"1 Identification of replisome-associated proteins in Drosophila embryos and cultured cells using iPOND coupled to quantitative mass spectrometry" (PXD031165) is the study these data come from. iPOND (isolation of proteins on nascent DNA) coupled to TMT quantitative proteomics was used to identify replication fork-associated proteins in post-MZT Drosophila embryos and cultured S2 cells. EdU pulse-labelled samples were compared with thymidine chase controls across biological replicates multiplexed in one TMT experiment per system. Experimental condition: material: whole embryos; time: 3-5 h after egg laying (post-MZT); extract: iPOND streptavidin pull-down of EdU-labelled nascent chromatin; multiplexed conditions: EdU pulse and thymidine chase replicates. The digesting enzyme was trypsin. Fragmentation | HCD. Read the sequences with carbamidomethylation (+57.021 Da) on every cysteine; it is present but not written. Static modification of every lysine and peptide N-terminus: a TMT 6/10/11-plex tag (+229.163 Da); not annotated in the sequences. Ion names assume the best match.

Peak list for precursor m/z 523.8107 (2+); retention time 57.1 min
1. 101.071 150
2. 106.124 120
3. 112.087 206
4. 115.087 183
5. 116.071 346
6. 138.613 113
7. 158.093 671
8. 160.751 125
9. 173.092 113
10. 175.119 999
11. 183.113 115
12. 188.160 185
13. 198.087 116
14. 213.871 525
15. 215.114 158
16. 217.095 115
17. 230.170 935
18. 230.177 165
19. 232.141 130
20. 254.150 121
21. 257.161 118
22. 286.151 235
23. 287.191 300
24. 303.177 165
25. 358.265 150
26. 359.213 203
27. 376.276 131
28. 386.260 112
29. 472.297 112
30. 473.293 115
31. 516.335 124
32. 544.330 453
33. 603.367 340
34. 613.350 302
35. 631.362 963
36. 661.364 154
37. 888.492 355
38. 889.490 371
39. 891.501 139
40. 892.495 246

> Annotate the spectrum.
112.087,R-NH3 immonium
158.093,y1-NH3
175.119,y1
215.114,y2-NH3
230.170,intact tag
232.141,y2
286.151,y3-NH3
287.191,b1
303.177,y3
358.265,a2
386.260,b2
473.293,b3
516.335,a4
544.330,b4
603.367,a5
613.350,b5-H2O
631.362,b5
661.364,y7

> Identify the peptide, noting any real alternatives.
GVSASIAGR
Reliability: secure

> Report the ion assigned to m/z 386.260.
m/z 386.260 is b2: the first 2 residues (GV), charge 1+.

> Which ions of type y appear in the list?
y1, y2, y3 and y7.

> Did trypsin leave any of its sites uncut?
There are none.